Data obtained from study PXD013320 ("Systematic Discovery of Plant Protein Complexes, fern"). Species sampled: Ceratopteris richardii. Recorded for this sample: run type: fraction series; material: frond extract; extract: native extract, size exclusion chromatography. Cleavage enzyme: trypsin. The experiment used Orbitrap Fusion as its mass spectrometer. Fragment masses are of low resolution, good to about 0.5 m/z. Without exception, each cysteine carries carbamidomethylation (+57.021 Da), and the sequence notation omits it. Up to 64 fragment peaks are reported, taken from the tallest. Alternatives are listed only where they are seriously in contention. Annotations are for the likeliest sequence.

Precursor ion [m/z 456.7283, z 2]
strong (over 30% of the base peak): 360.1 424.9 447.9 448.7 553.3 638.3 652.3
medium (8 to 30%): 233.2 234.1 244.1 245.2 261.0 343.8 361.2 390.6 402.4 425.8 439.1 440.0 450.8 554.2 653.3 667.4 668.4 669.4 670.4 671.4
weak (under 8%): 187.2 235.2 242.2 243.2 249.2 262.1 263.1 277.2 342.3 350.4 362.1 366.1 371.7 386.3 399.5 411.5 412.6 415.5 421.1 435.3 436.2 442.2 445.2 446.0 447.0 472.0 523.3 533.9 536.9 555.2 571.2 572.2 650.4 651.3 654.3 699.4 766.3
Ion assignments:
ion	m/z
y2	262.1
y4	553.3
y5	652.3
b2	261.0
b3	360.1
b4	523.3
b5	651.3
b6	766.3
y2-H2O	244.1
a2	233.2
p-H2O^2+	447.9
b3 M+1	361.2
y4 M+1	554.2
y5 M+1	653.3
Putative IDs:
1. M(ox)LVYQDK (prob. 99%)
PTMs: oxidation on M1
Intensity explained: 41%
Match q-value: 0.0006
Protein: TCTP domain-containing protein (KP509_36G052900, A0A8T2QBY6)
Species: Ceratopteris richardii
Precursor neutral mass: 911.442 Da
Order taken from the database: M1-L2